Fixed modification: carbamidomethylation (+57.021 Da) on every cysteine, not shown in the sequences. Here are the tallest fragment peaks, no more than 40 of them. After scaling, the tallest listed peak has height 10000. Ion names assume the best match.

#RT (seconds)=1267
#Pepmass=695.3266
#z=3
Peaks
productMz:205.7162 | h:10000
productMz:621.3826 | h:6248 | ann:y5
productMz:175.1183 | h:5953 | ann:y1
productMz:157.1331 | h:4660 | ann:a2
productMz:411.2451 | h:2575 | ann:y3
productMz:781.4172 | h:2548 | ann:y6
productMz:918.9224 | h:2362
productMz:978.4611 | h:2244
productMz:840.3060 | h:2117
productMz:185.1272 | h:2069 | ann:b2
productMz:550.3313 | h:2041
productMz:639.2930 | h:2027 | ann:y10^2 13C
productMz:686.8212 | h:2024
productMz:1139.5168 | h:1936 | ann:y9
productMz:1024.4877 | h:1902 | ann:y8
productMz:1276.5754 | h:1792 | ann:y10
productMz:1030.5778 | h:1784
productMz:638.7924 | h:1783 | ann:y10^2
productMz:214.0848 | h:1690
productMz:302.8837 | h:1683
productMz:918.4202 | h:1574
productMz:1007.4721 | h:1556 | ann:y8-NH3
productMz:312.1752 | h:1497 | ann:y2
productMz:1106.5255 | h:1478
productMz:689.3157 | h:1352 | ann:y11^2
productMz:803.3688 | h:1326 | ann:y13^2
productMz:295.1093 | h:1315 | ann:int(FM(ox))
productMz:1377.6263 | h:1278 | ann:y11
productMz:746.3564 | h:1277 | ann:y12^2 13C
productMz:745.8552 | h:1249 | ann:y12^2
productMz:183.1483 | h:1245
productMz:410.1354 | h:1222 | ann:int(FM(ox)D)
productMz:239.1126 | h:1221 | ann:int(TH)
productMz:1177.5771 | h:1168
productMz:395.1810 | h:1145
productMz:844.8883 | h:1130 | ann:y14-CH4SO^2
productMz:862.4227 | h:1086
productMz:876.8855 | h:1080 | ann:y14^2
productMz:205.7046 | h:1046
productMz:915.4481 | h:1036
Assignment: ALFM(ox)DITHDNECPIVHR
Match confidence: almost certain, 99%
Molecular formula: C89H138N26O28S2; Precursor error: -1.7 ppm; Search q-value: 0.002; Order taken from the database: A1-L2, N10-E11, P13-I14

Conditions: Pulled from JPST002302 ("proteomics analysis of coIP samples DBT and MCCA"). The sample under study is from Mus musculus. The sample: treatment: anti-MCCA antibody pull-down. The proteins underwent trypsin digestion. Acquisition: HCD on Q Exactive.